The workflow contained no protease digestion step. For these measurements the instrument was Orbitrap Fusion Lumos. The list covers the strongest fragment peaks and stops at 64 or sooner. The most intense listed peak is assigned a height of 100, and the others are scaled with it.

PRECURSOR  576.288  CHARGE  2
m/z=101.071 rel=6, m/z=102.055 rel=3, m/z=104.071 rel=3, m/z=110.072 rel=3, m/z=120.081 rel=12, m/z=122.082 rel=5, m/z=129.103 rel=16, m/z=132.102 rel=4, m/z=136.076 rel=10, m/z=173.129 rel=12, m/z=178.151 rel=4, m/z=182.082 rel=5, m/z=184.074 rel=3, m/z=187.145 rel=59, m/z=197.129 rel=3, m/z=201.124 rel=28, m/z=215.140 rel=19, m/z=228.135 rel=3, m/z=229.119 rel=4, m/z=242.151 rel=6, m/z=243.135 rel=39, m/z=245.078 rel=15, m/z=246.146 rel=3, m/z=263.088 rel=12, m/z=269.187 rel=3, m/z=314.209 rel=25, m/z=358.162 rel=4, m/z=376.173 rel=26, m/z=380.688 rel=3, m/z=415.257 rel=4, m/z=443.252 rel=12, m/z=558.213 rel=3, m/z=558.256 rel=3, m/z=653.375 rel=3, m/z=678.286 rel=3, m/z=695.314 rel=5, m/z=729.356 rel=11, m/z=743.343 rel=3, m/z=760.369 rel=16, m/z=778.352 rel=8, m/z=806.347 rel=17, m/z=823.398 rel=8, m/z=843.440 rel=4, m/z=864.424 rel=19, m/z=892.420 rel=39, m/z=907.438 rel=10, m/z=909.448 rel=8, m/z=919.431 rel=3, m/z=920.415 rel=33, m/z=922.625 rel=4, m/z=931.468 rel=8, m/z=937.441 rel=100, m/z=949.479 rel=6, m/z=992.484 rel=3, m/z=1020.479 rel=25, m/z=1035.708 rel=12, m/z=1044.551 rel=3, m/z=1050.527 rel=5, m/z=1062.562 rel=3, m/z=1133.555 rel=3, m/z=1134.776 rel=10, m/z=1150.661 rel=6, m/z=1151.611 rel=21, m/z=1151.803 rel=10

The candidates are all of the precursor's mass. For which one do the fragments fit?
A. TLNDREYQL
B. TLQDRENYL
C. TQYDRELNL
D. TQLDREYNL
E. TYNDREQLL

The peptide is TLNDREYQL (A).

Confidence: almost certain, 99%
Peak annotations: y1 (132.102), y6 (823.398), y7 (937.441), y8 (1050.527), b2 (215.140), b6 (729.356), b7 (892.420), b8 (1020.479), y2-H2O (242.151), y2-NH3 (243.135), y7-H2O (919.431), y7-NH3 (920.415), b2-H2O (197.129), a2 (187.145), a7 (864.424), a8 (992.484), LN internal (228.135), Imm-Q (101.071), Imm-E (102.055), Imm-Y (136.076)